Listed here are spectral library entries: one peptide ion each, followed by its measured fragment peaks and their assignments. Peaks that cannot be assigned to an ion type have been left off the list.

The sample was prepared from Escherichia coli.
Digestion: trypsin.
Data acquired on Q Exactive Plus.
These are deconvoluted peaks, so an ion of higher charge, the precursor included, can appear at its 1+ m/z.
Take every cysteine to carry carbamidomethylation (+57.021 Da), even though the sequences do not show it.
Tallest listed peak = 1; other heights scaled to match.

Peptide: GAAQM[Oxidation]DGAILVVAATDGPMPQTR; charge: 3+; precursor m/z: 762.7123
    175.120 : 0.08 y1
    501.278 : 0.48 y4
    729.367 : 0.60 y6
    786.392 : 1.00 y7
    831.367 : 0.15 b9
    901.424 : 0.28 y8
    944.453 : 0.40 b10
    1043.518 : 0.42 b11
    1073.505 : 0.09 y10
    1126.529 : 0.09 y11-H2O
    1142.586 : 0.28 b12
P(correct): 99%